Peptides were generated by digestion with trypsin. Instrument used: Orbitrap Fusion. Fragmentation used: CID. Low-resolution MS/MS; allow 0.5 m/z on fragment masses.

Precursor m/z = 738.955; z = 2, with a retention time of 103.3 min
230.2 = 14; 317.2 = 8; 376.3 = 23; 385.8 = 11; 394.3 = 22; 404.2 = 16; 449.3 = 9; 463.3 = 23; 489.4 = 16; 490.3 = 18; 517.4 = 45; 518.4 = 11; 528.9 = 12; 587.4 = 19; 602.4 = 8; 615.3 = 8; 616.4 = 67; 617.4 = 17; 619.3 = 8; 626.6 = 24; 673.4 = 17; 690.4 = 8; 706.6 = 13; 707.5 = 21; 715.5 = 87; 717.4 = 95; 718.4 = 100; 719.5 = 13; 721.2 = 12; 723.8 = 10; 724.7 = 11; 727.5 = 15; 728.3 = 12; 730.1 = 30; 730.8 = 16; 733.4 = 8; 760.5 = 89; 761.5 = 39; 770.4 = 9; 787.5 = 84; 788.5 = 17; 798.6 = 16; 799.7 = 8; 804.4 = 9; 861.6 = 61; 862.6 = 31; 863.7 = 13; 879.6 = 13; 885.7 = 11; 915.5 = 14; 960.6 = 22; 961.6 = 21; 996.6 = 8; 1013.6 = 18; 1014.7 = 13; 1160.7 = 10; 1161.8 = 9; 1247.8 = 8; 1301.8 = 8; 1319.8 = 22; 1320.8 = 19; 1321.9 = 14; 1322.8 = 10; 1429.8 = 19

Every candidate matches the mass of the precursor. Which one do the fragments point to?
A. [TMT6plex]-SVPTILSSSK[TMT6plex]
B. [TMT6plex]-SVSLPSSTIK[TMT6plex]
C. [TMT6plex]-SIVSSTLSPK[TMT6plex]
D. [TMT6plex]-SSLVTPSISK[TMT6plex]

Selected: D, [TMT6plex]-SSLVTPSISK[TMT6plex].

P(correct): 99%
Fragment annotation:
317.2  b1+
376.3  y1+ or a2+
404.2  b2+
463.3  y2+
489.4  a3+
517.4  b3+
518.4  b3+ isotope
616.4  b4+
617.4  b4+ isotope
717.4  b5+
730.1  precursor-H2O++
760.5  y5+
761.5  y5+ isotope
861.6  y6+
862.6  y6+ isotope
960.6  y7+
996.6  b8-H2O+
1160.7  y9+
1161.8  y9+ isotope